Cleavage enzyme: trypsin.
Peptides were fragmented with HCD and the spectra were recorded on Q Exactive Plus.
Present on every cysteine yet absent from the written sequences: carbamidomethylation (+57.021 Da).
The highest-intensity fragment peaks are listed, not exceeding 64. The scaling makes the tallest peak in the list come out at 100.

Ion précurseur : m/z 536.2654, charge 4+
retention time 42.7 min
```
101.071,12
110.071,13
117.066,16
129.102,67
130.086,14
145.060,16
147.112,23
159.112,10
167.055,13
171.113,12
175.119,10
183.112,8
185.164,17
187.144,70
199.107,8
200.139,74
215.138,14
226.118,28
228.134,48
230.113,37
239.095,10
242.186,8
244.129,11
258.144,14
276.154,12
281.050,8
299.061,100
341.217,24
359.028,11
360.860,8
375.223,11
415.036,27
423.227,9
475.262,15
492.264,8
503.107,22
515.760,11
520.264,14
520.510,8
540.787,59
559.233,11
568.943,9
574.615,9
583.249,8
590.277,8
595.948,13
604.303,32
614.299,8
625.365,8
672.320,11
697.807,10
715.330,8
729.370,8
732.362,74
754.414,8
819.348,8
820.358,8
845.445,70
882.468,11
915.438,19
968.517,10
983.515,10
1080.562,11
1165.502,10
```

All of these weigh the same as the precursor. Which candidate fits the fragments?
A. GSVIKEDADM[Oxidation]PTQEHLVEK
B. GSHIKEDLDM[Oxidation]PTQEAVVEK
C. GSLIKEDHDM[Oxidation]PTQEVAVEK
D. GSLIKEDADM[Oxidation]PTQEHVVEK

A fits best. b and y ions matched in the spectrum: 17 for A, 4 for B, 5 for C and 5 for D.

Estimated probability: 99%
Fragment matches: 101.071 immonium Q, 110.071 immonium H, 117.066 a2, 129.102 y1-H2O, 130.086 y1-NH3, 145.060 b2, 147.112 y1, 226.118 b3-H2O, 244.129 b3, 258.144 y2-H2O, 276.154 y2, 360.860 y9(3+), 375.223 y3, 492.264 y8(2+), 520.264 precursor-CH4SO(4+), 520.510 precursor-CH4SO(4+) iso1, 540.787 y9(2+), 595.948 y15(3+), 614.299 y10(2+), 625.365 y5, 729.370 b7, 754.414 y6, 819.348 b15-NH3(2+), 820.358 y14-H2O(2+), 882.468 y7, 915.438 b9, 983.515 y8, 1080.562 y9